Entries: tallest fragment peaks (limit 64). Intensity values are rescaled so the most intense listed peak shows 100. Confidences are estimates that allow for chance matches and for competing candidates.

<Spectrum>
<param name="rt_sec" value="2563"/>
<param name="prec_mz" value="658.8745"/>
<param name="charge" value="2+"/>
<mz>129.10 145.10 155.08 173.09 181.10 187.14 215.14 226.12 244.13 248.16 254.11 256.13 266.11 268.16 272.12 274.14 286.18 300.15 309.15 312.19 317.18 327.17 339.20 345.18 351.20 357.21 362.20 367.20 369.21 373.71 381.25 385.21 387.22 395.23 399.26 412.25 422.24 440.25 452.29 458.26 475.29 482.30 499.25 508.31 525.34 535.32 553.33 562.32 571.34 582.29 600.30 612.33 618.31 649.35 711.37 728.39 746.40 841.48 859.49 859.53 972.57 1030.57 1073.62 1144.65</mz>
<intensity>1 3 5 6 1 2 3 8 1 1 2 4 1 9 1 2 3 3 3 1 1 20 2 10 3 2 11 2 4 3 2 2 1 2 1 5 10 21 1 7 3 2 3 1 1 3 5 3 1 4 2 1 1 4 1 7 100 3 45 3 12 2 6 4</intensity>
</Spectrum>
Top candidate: ATATIIPSSINTK [99%]
Modifications: none; Elemental formula: C57H101N15O20; Intensity explained: 84%; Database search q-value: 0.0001; Source protein: UPF0312 protein SAV2687 (SAV2687, Q99QV4); Protein positions: 48-60; Observed mass: 1315.734 Da; Order taken from the database: A1-T2, T12-K13
Matched peaks: 248.16 -> y2, 362.20 -> y3, 475.29 -> y4, 562.32 -> y5, 649.35 -> y6, 746.40 -> y7, 373.71 -> y7²⁺, 859.49 -> y8, 972.57 -> y9, 1073.62 -> y10, 1144.65 -> y11, 173.09 -> b2, 244.13 -> b3, 345.18 -> b4, 458.26 -> b5, 571.34 -> b6, 129.10 -> y1-H2O, 728.39 -> y7-H2O, 841.48 -> y8-H2O, 155.08 -> b2-H2O, 226.12 -> b3-H2O, 327.17 -> b4-H2O, 440.25 -> b5-H2O, 553.33 -> b6-H2O, 145.10 -> a2, 317.18 -> a4, 187.14 -> int TI-CO, 215.14 -> int TI, 254.11 -> int PSS-H2O, 256.13 -> int TAT-H2O, 268.16 -> int ATI-H2O, 272.12 -> int PSS, 274.14 -> int TAT, 286.18 -> int ATI, 385.21 -> int IPSS, 387.22 -> int TATI, 399.26 -> int ATII, 499.25 -> int PSSIN, 600.30 -> int PSSINT

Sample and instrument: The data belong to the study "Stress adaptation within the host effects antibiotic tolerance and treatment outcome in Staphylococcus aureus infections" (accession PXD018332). organism=Staphylococcus aureus. Conditions of this sample: extract: insoluble protein fraction, trypsin digest. Peptides were generated by digestion with trypsin. Instrument used: Q Exactive.